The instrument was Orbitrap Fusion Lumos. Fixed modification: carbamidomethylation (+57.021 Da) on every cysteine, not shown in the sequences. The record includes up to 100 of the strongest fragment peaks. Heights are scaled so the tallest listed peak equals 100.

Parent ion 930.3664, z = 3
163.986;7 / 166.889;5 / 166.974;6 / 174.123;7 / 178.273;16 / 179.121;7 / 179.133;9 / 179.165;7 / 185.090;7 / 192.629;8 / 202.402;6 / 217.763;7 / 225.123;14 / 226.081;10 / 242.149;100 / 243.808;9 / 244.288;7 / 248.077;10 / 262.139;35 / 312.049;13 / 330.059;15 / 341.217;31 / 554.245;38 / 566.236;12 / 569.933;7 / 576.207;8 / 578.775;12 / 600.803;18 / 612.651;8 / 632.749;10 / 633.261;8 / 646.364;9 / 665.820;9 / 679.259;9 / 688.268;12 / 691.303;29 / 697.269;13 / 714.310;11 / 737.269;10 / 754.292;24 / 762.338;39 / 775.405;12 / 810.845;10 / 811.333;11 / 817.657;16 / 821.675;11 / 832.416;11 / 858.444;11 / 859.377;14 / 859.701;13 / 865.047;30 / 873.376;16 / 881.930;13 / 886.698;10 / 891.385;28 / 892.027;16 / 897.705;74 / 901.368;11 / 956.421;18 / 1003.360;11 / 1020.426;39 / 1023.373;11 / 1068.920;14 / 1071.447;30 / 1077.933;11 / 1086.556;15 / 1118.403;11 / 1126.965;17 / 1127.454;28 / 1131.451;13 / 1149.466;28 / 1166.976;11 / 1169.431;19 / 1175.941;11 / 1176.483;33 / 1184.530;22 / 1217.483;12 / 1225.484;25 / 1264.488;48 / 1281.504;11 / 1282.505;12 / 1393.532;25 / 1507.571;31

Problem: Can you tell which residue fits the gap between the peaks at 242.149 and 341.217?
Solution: Gap 99.068: valine (V), residue mass 99.068.

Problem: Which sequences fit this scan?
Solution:
1) LQVVS[+79.9663]HET[+79.9663]DINEDEEEAHYEDK, confident

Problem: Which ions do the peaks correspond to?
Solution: b2 = 242.149; p-98^3+ = 897.705; y10 = 1264.488; y8 = 1020.426; y6 = 762.338; y4 = 554.245; y2 = 262.139; b3 = 341.217; y12 = 1507.571; b9-98 = 1071.447; y5 = 691.303; y9 = 1149.466; y7 = 891.385; y20-98^2+ = 1225.484; y11 = 1393.532; y12^2+ = 754.292; b10-98 = 1184.530; b9 = 1169.431; b8-98 = 956.421; b7 = 873.376; b2-17 = 225.123; y11^2+ = 697.269; y9-18 = 1131.451; y9-18^2+ = 566.236; b7-98 = 775.405; b10 = 1282.505; y11-18^2+ = 688.268; y19-98^2+ = 1175.941; b12-98^2+ = 714.310; y16^2+ = 1023.373; y10^2+ = 632.749; b6-98 = 646.364; y10^2+ 13C = 633.261; b9-18^2+ = 576.207

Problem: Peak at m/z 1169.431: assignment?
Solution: The signal at m/z 1169.431 corresponds to b9, namely the first 9 residues (LQVVSHETD), charge 1+.